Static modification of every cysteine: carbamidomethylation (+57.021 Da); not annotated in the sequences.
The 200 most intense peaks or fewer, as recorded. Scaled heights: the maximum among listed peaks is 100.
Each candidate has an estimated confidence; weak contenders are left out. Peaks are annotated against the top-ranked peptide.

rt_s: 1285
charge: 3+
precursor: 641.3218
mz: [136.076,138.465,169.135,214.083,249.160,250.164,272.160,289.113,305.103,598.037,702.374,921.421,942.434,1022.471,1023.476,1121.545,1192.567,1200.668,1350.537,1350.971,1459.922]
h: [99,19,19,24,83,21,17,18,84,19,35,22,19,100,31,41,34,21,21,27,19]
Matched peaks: y8+ = 921.42 | y9+ = 1022.47 | y10+ = 1121.55 | y11+ = 1192.57 | b4+ = 289.11 | b3-H2O+ = 214.08 | internal GLT = 272.16 | y9+ iso1 = 1023.48
Peptide: GSSGVGLTAAVTSDKETGER
Estimated confidence: highly likely, 90%
PTMs: none | Formula: C77H132N24O33 | Monoisotopic mass: 1920.9389 Da | Matched intensity: 37% | Cleavages seen: 5 of 19 | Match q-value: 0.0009 | Neutral mass: 1920.944 Da | Residues whose order the peaks leave open: G1-G4, V5-A9, S13-R20

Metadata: Sample: Sordaria macrospora. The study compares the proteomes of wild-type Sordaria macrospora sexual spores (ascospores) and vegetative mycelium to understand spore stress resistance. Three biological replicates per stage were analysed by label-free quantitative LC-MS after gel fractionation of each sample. Experimental condition: genotype: wild type; medium: SWG medium. The peptides result from digestion with trypsin. Fragmentation: HCD; instrument: Q Exactive HF.